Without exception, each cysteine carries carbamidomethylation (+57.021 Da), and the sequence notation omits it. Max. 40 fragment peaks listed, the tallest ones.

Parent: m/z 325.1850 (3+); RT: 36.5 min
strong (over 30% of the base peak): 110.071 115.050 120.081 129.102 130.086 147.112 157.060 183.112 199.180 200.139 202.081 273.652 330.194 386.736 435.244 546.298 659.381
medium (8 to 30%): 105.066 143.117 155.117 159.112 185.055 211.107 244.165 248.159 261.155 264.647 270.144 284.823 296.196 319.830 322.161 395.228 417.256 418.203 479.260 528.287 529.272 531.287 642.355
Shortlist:
  SNILERNK (confidence 0.99)
Calculated mass: 972.5352 Da
Matched intensity: 57%
Bond coverage: 6 of 7
Protein match: Macrophage-capping protein (CAPG, P40121)
Residues: 182-189
Taxon: Homo sapiens
Observed mass: 972.533 Da
Stretches of unproven order: S1-N2
Matched peaks: 129.102 (y1-H2O), 130.086 (y1-NH3), 147.112 (y1), 185.055 (b2-NH3), 202.081 (b2), 261.155 (y2), 264.647 (y4-H2O^2), 273.652 (y4^2), 330.194 (y5^2), 386.736 (y6^2), 417.256 (y3), 435.244 (y7-NH3^2), 528.287 (y4-H2O), 529.272 (y4-NH3), 546.298 (y4), 642.355 (y5-NH3), 659.381 (y5)

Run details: Derived from Homo sapiens. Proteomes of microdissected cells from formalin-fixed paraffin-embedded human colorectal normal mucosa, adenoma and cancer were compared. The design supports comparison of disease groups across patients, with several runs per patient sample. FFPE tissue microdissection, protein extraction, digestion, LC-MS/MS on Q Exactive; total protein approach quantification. Sample details: material: colorectal tissue, microdissected cells (FFPE); clinical group: normal mucosa. Cleaved with trypsin. The peptide ions were fragmented by HCD.